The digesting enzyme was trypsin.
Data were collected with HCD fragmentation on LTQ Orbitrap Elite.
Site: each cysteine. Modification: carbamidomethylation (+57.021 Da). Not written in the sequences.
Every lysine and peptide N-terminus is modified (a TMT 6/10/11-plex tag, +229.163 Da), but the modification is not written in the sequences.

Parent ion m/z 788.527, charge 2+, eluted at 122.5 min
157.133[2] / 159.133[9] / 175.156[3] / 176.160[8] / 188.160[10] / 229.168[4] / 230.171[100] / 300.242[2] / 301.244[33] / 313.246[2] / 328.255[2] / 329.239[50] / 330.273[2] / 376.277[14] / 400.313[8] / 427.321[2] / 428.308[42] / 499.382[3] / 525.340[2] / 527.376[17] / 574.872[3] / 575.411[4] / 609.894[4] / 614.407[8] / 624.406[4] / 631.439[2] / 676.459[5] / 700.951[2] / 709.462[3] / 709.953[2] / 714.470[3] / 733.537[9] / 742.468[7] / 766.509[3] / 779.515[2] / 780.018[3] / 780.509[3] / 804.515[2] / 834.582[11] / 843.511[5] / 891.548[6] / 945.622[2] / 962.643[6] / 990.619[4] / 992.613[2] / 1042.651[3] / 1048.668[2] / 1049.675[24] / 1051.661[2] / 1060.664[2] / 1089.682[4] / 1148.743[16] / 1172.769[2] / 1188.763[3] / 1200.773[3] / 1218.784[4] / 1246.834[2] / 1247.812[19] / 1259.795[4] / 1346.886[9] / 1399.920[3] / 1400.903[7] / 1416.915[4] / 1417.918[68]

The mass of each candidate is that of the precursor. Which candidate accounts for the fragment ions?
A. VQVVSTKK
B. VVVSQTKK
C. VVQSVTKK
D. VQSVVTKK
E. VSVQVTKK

VVVSQTKK, option B. Matched ions (b and y): 9 for A, 17 for B, 12 for C, 9 for D and 9 for E.

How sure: 0.99
Peaks accounted for:
- 230.171: tag ion
- 329.239: b1
- 428.308: b2
- 301.244: a1
- 1049.675: y5
- 1247.812: y7
- 527.376: b3
- 1148.743: y6
- 376.277: y1
- 834.582: y3
- 733.537: y2
- 614.407: b4
- 400.313: a2
- 742.468: b5
- 962.643: y4
- 843.511: b6
- 624.406: y7++
- 499.382: a3
- 780.018: p-NH3++
- 714.470: a5
- 574.872: y6++
- 1200.773: b7
- 525.340: y5++
- 945.622: y4-NH3
- 779.515: p-H2O++